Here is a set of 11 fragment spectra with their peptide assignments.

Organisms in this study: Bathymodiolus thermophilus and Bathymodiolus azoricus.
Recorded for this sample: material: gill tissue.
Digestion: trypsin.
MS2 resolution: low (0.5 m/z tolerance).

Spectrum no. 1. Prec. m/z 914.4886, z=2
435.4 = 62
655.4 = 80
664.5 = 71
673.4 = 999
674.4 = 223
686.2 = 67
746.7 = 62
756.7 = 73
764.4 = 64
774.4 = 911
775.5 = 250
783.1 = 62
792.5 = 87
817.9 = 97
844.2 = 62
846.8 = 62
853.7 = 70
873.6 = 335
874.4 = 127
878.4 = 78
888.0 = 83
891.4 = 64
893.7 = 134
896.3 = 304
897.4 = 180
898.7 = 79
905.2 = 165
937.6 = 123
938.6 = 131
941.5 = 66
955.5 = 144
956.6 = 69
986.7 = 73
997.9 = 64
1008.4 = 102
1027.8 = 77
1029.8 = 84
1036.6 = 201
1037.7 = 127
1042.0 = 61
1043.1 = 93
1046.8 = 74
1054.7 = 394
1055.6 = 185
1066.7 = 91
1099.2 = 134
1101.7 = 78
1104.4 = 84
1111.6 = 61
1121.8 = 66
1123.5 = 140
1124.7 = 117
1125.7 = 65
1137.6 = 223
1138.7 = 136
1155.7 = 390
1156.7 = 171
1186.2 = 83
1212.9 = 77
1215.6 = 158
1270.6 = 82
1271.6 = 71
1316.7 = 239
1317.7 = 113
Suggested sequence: ALTIITDNIVTPENADK [90%]
Modified residues: none
Matched intensity: 58%
Backbone bonds with an ion: 6 of 16
Precursor neutral mass: 1826.963 Da
Peak annotations:
y6-H2O	655.4
y6	673.4
y6 M+1	674.4
y7	774.4
y7 M+1	775.5
y8	873.6
y8 M+1	874.4
b9-H2O	937.6
b9-NH3	938.6
b9	955.5
b9 M+1	956.6
y9	986.7
b10-H2O	1036.6
b10	1054.7
b10 M+1	1055.6
b11-H2O	1137.6
b11	1155.7
b11 M+1	1156.7
y11	1215.6
y12	1316.7
y12 M+1	1317.7

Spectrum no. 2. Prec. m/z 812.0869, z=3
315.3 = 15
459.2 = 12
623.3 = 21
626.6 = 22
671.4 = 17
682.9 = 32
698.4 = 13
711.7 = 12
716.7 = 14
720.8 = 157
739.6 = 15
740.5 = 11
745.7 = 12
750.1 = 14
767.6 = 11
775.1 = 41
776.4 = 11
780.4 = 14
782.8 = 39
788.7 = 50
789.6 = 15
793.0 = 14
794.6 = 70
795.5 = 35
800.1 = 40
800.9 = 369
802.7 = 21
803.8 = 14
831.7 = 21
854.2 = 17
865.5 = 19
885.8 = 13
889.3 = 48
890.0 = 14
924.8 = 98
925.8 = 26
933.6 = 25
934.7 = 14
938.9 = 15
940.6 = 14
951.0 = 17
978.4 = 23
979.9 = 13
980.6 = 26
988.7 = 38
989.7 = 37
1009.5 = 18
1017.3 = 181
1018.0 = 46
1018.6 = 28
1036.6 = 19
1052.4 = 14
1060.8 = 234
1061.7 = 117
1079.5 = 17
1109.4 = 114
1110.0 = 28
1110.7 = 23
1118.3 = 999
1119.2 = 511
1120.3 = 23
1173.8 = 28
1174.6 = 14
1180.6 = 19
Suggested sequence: AQDSGQADLALLNDKYEQTLIK [99%]
Modified residues: none
Matched intensity: 47%
Backbone bonds with an ion: 11 of 21
Precursor neutral mass: 2433.239 Da
Peak annotations:
y10^2	626.6
y11^2	682.9
y13^2	775.1
y21^3	788.7
y14^2	831.7
y15^2	889.3
y16^2	924.8
y17^2	988.7
y18^2	1017.3
y19^2	1060.8
y20-H2O^2 or y20-NH3^2	1109.4
y20^2	1118.3

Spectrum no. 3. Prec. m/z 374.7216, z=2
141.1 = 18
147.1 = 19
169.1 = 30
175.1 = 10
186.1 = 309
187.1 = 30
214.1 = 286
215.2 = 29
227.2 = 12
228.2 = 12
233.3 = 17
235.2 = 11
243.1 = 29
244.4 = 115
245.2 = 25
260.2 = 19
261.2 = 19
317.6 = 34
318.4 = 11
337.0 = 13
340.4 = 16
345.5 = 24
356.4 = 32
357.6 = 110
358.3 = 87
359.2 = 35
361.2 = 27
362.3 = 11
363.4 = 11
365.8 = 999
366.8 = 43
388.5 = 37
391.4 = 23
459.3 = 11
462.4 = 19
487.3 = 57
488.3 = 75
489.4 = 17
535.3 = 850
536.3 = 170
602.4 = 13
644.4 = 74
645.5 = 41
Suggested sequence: NVFAGIK [95%]
Modified residues: none
Matched intensity: 71%
Backbone bonds with an ion: 3 of 6
Precursor neutral mass: 747.429 Da
Peak annotations:
a2	186.1
b2	214.1
y2-NH3	243.1
y6^2	317.6
b3	361.2
parent-H2O^2	365.8
y5	535.3
y5 M+1	536.3

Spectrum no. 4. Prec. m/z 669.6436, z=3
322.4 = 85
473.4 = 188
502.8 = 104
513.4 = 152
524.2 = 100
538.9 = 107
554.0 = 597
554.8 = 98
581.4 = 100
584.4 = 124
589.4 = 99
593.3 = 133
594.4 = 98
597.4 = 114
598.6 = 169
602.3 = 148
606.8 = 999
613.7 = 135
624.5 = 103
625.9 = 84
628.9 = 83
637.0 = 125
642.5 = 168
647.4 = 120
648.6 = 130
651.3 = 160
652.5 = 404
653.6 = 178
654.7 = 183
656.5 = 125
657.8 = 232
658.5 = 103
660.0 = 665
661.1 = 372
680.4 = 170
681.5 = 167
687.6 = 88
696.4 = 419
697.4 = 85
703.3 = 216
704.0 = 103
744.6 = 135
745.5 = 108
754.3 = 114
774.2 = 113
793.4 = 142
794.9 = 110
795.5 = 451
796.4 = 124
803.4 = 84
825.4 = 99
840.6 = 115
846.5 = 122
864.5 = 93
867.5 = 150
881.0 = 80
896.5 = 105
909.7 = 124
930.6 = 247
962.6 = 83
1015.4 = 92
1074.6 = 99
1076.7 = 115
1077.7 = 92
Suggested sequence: WSQSLSDM(ox)NFVDGTIYK [99%]
Modified residues: oxidation on M8
Matched intensity: 33%
Backbone bonds with an ion: 8 of 16
Precursor neutral mass: 2005.909 Da
Peak annotations:
y4	524.2
y5	581.4
b5 or y10^2	602.3
b10^2	606.8
b11^2	656.5
y11^2	660.0
y6	696.4
y6 M+1	697.4
y12^2	703.3
y7	795.5
y7 M+1	796.4
y14^2	803.4
y15^2	867.5

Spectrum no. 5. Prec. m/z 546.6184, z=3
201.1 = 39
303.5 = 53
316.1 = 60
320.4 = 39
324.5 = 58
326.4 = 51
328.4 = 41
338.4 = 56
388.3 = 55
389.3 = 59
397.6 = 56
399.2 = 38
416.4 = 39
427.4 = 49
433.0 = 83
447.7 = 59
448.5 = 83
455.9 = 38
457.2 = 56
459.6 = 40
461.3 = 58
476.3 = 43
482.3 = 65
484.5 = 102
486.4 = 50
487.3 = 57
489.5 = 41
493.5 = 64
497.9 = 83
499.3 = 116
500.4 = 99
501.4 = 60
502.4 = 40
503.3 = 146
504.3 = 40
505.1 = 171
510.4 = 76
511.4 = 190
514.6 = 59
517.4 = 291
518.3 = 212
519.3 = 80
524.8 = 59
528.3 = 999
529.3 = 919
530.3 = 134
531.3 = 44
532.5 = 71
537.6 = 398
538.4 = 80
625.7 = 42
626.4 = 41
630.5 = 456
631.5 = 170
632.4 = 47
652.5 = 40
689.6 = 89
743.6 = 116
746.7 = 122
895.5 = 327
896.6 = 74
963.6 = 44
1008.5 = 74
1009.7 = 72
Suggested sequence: IFDEFNELLEQIK [99%]
Modified residues: none
Matched intensity: 29%
Backbone bonds with an ion: 7 of 12
Precursor neutral mass: 1636.833 Da
Peak annotations:
y3	388.3
b7^2	448.5
b4-H2O	487.3
y4-H2O	499.3
b8^2 or b4	505.1
y4	517.4
y5	630.5
y5 M+1	631.5
b5	652.5
y11^2	689.6
y6	743.6
b12^2	746.7
b7	895.5
b7 M+1	896.6
b8	1008.5

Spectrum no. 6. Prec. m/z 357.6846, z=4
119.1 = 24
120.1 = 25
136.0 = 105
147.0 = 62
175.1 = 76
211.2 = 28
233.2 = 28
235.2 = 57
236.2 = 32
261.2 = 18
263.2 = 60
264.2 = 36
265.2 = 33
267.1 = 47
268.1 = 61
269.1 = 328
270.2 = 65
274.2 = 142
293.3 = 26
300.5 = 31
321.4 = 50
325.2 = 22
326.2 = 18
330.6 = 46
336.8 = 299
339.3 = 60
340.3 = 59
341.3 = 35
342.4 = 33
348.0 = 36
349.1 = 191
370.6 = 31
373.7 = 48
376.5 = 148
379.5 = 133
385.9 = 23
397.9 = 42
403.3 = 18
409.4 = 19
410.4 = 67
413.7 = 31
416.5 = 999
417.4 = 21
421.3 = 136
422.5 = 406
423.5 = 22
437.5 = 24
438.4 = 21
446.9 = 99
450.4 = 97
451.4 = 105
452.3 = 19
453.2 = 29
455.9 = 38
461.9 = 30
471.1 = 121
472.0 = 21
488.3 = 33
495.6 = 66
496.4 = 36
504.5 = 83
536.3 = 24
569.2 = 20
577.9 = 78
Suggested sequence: YEKDDKLDFVR [99%]
Modified residues: none
Matched intensity: 55%
Backbone bonds with an ion: 4 of 10
Precursor neutral mass: 1426.709 Da
Peak annotations:
immonium F	120.1
immonium Y	136.0
y1	175.1
b4^2 or y4^2	269.1
y2	274.2
b2	293.3
y8^3 or b8^3	336.8
y9^3	379.5
y10-H2O^3	416.5
y3 or b3	421.3
y10^3	422.5
y7^2 or b7^2	446.9
y8^2 or b8^2	504.5

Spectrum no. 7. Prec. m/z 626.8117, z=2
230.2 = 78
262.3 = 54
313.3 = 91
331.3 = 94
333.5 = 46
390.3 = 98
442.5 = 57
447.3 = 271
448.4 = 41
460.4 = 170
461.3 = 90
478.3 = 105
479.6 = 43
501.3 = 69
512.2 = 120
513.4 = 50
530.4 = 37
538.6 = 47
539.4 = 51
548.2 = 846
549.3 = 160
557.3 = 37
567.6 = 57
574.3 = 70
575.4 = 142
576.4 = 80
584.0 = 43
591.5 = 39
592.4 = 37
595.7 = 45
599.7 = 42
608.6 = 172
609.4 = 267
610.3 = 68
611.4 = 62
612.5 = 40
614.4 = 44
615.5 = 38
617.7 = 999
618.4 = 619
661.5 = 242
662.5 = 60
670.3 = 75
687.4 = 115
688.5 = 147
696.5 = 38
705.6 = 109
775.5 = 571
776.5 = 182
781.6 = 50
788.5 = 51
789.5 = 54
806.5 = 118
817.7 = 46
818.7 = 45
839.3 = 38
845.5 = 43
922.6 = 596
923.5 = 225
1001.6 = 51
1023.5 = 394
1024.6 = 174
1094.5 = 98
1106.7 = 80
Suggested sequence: TGATFNITGGADK [99%]
Modified residues: none
Matched intensity: 72%
Backbone bonds with an ion: 10 of 12
Precursor neutral mass: 1251.609 Da
Peak annotations:
b3	230.2
y2	262.3
b4-H2O	313.3
b4 or y7^2	331.3
y4	390.3
y5	447.3
y5 M+1	448.4
b5-H2O	460.4
b5	478.3
y6-H2O	530.4
y6	548.2
y6 M+1	549.3
b6-H2O	574.3
b6-NH3	575.4
b6	592.4
parent-H2O^2	617.7
y7	661.5
y7 M+1	662.5
b7-H2O	687.4
b7-NH3	688.5
b7	705.6
y8	775.5
y8 M+1	776.5
b8-H2O	788.5
b8-NH3	789.5
b8	806.5
b9-H2O	845.5
y9	922.6
y9 M+1	923.5
y10	1023.5
y10 M+1	1024.6
y11	1094.5
b12	1106.7

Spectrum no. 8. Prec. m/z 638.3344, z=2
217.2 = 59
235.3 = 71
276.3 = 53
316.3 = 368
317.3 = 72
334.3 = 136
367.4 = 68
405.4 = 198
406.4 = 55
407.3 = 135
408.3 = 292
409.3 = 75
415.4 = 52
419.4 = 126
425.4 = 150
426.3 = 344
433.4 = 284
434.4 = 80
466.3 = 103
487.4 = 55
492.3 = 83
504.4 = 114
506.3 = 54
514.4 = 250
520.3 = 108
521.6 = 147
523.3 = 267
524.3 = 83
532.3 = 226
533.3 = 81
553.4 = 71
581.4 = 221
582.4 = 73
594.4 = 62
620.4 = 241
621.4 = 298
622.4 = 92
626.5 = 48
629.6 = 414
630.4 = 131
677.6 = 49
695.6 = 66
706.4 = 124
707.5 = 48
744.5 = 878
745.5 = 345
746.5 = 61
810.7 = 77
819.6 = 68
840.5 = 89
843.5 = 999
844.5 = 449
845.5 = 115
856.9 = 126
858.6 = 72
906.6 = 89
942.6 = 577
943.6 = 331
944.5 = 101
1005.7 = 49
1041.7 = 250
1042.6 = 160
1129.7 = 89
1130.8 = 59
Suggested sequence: FSVVVYDYGVK [99%]
Modified residues: none
Matched intensity: 65%
Backbone bonds with an ion: 7 of 10
Precursor neutral mass: 1274.654 Da
Peak annotations:
b2-H2O	217.2
b2	235.3
b3-H2O	316.3
b3	334.3
a4	405.4
b4-H2O	415.4
b4	433.4
b4 M+1	434.4
y4	466.3
a5	504.4
b5-H2O	514.4
y9^2	521.6
b5	532.3
b5 M+1	533.3
y5	581.4
y5 M+1	582.4
parent-H2O^2	629.6
b6-H2O	677.6
b6	695.6
y6	744.5
y6 M+1	745.5
b7	810.7
y7	843.5
y7 M+1	844.5
y8	942.6
y8 M+1	943.6
y9	1041.7
y9 M+1	1042.6
b10	1129.7
b10 M+1	1130.8

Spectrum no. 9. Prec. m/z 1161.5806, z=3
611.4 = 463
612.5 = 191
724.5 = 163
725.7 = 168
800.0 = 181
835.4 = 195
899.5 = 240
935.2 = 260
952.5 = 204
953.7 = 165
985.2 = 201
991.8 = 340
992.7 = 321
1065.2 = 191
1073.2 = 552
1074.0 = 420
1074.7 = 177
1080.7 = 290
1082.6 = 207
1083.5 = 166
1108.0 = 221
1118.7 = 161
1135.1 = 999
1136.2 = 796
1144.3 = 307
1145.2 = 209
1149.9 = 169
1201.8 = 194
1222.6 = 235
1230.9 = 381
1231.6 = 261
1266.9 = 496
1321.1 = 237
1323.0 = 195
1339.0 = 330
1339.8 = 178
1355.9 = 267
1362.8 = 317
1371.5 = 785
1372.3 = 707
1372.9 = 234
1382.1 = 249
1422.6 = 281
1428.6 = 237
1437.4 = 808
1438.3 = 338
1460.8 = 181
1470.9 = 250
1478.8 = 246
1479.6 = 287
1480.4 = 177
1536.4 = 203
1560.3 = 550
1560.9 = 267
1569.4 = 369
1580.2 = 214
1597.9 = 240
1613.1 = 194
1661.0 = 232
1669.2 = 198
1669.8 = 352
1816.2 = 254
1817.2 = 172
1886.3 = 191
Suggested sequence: INVSLNTPIATTIYNAQATDGGNADENITYSIK [90%]
Modified residues: none
Matched intensity: 27%
Backbone bonds with an ion: 9 of 32
Precursor neutral mass: 3481.720 Da
Peak annotations:
y5	611.4
y5 M+1	612.5
y6	724.5
b9	952.5
b19-H2O^2	985.2
y19^2	991.8
y20^2	1073.2
y9	1082.6
y9 M+1	1083.5
y23^2	1230.9
y25^2 or b26^2	1323.0
b13	1339.0
b13 M+1	1339.8
y26^2	1371.5
y14-NH3	1479.6
y14-NH3 M+1	1480.4
y15 or b15-H2O	1597.9
b32^2	1669.2

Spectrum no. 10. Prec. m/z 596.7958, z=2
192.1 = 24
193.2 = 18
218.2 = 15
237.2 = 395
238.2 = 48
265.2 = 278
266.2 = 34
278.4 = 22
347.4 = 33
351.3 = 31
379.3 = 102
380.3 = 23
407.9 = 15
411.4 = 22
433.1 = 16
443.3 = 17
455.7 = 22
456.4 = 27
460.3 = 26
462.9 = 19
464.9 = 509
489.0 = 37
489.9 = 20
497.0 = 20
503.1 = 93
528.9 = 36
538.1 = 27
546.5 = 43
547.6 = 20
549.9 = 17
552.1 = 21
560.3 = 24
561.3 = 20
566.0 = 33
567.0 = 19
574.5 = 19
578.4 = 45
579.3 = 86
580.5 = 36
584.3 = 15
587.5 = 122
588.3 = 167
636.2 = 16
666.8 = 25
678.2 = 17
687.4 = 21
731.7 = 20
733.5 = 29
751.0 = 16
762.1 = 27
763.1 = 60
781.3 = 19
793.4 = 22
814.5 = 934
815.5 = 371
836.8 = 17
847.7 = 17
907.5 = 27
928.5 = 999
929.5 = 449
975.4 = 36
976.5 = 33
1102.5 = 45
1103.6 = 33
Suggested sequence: TYNPEQIEAK [99%]
Modified residues: none
Matched intensity: 77%
Backbone bonds with an ion: 6 of 9
Precursor neutral mass: 1191.577 Da
Peak annotations:
y2	218.2
a2	237.2
b2	265.2
a3	351.3
b3	379.3
b3 M+1	380.3
y4	460.3
y8^2	464.9
y9^2	546.5
parent-H2O^2	587.5
y5	588.3
b6	733.5
y7	814.5
y7 M+1	815.5
y8	928.5
y8 M+1	929.5
b8	975.4

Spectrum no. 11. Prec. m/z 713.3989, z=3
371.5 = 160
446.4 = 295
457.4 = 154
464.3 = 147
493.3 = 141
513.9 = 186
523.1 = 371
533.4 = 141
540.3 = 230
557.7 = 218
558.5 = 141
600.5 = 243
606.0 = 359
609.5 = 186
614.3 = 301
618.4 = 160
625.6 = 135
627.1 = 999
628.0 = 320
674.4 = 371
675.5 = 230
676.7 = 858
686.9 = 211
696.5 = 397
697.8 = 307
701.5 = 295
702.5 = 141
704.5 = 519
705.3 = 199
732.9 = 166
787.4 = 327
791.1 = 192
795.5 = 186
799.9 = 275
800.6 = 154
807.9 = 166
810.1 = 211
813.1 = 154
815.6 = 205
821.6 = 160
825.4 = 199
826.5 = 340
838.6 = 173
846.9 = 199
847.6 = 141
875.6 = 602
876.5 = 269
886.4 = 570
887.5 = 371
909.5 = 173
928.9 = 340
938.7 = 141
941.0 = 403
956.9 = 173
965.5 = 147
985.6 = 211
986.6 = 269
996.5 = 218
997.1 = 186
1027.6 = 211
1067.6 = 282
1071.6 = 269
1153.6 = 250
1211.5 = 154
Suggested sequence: INAQLSNANVQVVLDLGELK [90%]
Modified residues: none
Matched intensity: 38%
Backbone bonds with an ion: 9 of 19
Precursor neutral mass: 2137.175 Da
Peak annotations:
y4	446.4
y9^2	493.3
b5	540.3
y10^2	557.7
b12^2	627.1
y6	674.4
b13^2	676.7
b14^2	732.9
y7	787.4
y15^2	799.9
b16^2	846.9
b17^2	875.6
y8	886.4
y8 M+1	887.5
b9-NH3	909.5
y9	985.6
b19^2	996.5
b11	1153.6